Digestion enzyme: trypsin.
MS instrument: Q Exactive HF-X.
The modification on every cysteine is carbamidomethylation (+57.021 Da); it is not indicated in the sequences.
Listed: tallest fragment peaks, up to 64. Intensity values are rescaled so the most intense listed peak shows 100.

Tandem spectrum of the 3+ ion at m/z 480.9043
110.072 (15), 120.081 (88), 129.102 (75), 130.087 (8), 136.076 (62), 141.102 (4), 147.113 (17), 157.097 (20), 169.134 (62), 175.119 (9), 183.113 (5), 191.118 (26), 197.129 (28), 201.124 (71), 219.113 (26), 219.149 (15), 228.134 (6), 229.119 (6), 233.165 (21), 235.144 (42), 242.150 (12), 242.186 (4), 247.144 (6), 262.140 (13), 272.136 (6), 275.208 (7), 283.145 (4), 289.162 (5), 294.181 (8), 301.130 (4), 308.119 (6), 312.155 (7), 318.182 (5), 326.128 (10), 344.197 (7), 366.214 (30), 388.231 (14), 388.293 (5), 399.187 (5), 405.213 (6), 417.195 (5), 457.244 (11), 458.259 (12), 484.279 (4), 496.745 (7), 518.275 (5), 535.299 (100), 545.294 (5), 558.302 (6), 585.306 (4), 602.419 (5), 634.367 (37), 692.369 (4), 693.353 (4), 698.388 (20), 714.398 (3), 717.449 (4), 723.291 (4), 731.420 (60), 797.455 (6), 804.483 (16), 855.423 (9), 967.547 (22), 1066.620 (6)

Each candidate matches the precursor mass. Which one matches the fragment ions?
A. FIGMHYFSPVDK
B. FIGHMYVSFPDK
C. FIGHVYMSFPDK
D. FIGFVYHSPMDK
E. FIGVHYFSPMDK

Choice A, FIGMHYFSPVDK.

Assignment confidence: 99%
Matched peaks: 110.072 Imm-H, 120.081 Imm-F, 129.102 y1-H2O, 130.087 y1-NH3, 136.076 Imm-Y, 147.113 y1, 233.165 a2, 262.140 y2, 312.155 internal PVD, 318.182 b3, 326.128 internal GMH, 399.187 internal SPVD, 458.259 y4, 496.745 y8^2, 545.294 y5, 855.423 y7
Probable co-eluting peptide: GVAFVYSDTLLKK, charge 3, m/z 480.94; its peaks: 157.097 b2, 228.134 b3, 275.208 y2, 388.293 y3, 717.449 y6, 804.483 y7, 967.547 y8, 1066.620 y9